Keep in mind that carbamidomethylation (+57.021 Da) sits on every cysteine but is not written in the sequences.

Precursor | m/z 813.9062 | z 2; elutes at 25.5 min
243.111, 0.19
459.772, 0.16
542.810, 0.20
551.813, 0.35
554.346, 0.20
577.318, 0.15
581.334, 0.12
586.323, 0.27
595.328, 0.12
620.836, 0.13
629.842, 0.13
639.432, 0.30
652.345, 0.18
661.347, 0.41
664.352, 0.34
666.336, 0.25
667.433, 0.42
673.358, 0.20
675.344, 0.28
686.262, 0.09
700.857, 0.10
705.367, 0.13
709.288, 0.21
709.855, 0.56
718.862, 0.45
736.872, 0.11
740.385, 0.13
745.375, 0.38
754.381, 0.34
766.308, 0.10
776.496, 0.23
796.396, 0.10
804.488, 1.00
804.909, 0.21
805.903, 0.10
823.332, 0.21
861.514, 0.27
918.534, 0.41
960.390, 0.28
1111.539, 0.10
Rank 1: RVLGQLHGGPSSCSAT (very high)
Share of listed intensity explained: 73%
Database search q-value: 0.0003
Neutral mass: 1625.798 Da
Specificity: one end was not made by the enzyme
Order taken from the database: R1-Q5, P10-S11
Peaks accounted for: b7 at 804.49, b14-18^2 at 709.86, b14^2 at 718.86, b6 at 667.43, b9 at 918.53, b15-18^2 at 745.38, b11^2 at 551.81, b15^2 at 754.38, a6 at 639.43, y10 at 960.39, b13^2 at 675.34, b8 at 861.51, b12-18^2 at 586.32, b13-18^2 at 666.34, a7 at 776.50, p-18^2 at 804.91, y9 at 823.33, y7 at 709.29, b5 at 554.35, b11-18^2 at 542.81, b9^2 at 459.77, b12^2 at 595.33, y8 at 766.31

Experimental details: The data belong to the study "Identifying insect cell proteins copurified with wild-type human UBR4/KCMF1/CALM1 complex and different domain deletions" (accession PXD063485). The sample was sourced from Trichoplusia ni. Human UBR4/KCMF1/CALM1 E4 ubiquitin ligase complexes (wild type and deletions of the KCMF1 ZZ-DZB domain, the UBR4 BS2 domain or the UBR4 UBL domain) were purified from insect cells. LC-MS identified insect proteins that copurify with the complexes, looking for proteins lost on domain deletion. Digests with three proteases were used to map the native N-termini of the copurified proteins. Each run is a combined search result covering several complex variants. Conditions of this sample: strain: High Five cells; material: purified recombinant human UBR4/KCMF1/CALM1 complex with copurified insect proteins; extract: HisTrap affinity and size-exclusion purification. Digested with trypsin. Peptides were fragmented with HCD and the spectra were recorded on Orbitrap Exploris 480.